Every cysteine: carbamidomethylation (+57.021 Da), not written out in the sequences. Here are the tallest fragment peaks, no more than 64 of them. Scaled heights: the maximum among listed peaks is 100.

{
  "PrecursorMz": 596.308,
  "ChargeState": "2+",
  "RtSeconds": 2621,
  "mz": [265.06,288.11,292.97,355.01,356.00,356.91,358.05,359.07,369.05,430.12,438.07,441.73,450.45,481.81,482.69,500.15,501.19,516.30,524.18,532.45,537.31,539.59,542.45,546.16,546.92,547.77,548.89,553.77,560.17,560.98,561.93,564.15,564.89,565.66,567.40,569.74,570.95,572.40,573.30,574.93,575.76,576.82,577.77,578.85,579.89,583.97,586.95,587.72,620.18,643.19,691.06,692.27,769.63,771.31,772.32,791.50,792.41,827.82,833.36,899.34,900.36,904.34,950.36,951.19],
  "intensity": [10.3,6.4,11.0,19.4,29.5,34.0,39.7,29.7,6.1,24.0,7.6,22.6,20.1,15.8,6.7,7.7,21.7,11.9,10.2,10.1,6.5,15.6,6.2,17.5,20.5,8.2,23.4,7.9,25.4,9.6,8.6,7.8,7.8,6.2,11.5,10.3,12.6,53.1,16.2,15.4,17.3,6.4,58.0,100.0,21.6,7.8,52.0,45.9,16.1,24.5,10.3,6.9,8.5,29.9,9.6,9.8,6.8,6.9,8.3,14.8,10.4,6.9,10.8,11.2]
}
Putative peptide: YEQQAAAAALR (prob. 0.99)
Share of listed intensity explained: 30%; Bond coverage: 8 of 10; Measured neutral mass: 1190.601 Da; Residues whose order the peaks leave open: Y1-E2, L10-R11
Peaks accounted for: [(265.06, "a_2"), (288.11, "y_2"), (292.97, "b_2"), (359.07, "y_3"), (430.12, "y_4"), (501.19, "y_5"), (572.40, "y_6"), (573.30, "y_6 iso1"), (586.95, "p-H2O^2"), (620.18, "b_5"), (643.19, "y_7"), (771.31, "y_8"), (772.32, "y_8 iso1"), (833.36, "b_8"), (899.34, "y_9"), (900.36, "y_9 iso1"), (904.34, "b_9")]

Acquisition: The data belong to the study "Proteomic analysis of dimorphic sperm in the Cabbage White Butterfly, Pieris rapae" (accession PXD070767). The sample was sourced from Pieris rapae rapae. Sample conditions: health: wild-caught adult male. Protein cleavage by trypsin. The fragmentation method was CID, and the measurements were made on Orbitrap Fusion Lumos. Fragments were measured at unit resolution, so match them within 0.5 m/z.